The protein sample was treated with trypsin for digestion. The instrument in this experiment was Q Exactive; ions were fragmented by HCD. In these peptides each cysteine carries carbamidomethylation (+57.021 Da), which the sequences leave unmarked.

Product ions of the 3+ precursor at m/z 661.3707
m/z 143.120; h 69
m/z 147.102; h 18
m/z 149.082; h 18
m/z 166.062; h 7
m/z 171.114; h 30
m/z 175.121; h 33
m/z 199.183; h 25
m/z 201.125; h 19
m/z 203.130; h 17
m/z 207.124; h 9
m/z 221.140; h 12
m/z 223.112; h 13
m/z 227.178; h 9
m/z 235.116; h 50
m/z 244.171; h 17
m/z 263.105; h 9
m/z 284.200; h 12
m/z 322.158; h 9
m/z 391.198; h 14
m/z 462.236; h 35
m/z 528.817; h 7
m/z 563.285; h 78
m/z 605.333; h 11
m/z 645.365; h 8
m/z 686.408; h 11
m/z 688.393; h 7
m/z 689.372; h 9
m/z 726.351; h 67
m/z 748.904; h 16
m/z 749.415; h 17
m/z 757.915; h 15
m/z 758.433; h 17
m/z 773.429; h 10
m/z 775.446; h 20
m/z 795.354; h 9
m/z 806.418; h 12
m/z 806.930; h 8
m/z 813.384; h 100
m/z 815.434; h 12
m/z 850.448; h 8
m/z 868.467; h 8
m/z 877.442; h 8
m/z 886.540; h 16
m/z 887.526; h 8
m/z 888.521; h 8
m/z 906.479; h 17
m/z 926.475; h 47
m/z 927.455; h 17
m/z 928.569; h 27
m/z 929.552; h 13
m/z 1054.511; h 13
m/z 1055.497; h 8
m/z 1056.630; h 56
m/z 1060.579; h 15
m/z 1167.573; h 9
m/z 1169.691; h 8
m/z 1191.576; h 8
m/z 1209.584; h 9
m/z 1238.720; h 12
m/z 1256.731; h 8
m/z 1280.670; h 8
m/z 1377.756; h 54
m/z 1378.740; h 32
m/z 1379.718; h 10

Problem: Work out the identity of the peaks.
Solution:
| m/z | ion |
|---|---|
| 175.121 | y1+ |
| 391.198 | y3+ |
| 462.236 | y4+ |
| 563.285 | y5+ |
| 726.351 | y6+ |
| 813.384 | y7+ |
| 926.475 | y8+ |
| 1054.511 | y9+ |
| 1280.670 | y11+ |
| 1377.756 | y12+ |
| 689.372 | y12++ |
| 757.915 | y13++ |
| 806.418 | y14++ |
| 906.479 | y16++ |
| 171.114 | b2+ |
| 284.200 | b3+ |
| 605.333 | b6+ |
| 928.569 | b9+ |
| 1056.630 | b10+ |
| 528.817 | b10++ |
| 1169.691 | b11+ |
| 1256.731 | b12+ |
| 795.354 | y7-H2O+ |
| 748.904 | y13-H2O++ |
| 1238.720 | b12-H2O+ |
| 143.120 | a2+ |
| 199.183 | internal LL-CO |
| 201.125 | internal LS |
| 227.178 | internal LL |
| 686.408 | internal PHPLLQ |

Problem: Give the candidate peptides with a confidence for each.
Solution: GLLSPHPLLQLSYTATDR, firm